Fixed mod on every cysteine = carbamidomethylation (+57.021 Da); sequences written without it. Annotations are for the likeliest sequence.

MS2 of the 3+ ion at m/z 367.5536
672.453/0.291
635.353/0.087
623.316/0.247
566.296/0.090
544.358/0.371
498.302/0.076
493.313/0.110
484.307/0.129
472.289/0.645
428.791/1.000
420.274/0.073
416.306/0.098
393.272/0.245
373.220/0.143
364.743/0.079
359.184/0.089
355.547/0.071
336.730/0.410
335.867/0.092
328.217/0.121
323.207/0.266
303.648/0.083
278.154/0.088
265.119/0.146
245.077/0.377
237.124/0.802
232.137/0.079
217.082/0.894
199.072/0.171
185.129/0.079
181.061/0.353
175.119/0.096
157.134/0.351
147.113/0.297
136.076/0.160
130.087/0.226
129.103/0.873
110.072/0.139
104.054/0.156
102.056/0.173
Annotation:
  102.056 Imm-E
  129.103 y1-H2O
  130.087 y1-NH3
  147.113 y1
  157.134 int. AI-CO
  185.129 int. AI
  217.082 a2
  245.077 b2
  328.217 y5-NH3²⁺
  336.730 y5²⁺
  393.272 y6²⁺
  420.274 y7-NH3²⁺
  428.791 y7²⁺
  484.307 y8-H2O²⁺
  493.313 y8²⁺
  544.358 y4
  672.453 y5
Peptide matches: {"DEAIKQLRK": "confident, 99%"}
Chemical formula: C47H85N15O15
Calculated monoisotopic mass: 1099.6350 Da
Mass error: +3.6 ppm
Bond coverage: 6 of 8
Organism: Homo sapiens
Residues whose order the peaks leave open: Q6-R8

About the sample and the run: Species: Homo sapiens. Sample details: strain: HUVEC; material: endothelial cell lysate immunoprecipitate; treatment: VEGF; time: 30 min; extract: control IP (mouse IgG); method: nanoLC-MS/MS Q Exactive, label-free DDA. Proteolytic enzyme: trypsin. Acquired with HCD fragmentation.